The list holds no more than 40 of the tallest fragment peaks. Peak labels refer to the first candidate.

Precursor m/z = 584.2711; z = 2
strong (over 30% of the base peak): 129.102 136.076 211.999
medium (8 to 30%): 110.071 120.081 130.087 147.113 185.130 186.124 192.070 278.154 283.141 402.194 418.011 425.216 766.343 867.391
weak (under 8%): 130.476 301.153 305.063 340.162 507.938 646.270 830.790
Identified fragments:
- y1+, 147.113
- y2+, 278.154
- y3+, 425.216
- y6+, 766.343
- y7+, 867.391
- b3+, 301.153
- b4+, 402.194
- y1-H2O+, 129.102
- y1-NH3+, 130.087
- b3-H2O+, 283.141
- imm. F, 120.081
Top candidate: DGKTPEDFMK - very strong, 99%
Formula: C50H78N12O18S; Theoretical neutral mass: 1166.5278 Da; Cleavages seen: 5 of 9; Protein: Uncharacterized protein YccF (yccF, O34478); Protein positions: 211-220; Precursor neutral mass: 1166.528 Da; Residues whose order the peaks leave open: D1-K3, P5-D7

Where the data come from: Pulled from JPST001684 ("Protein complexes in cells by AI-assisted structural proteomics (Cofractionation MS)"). Species sampled: Bacillus subtilis subsp. subtilis str. 168. Recorded for this sample: strain: 168. enzyme=trypsin. The instrument used was Q Exactive.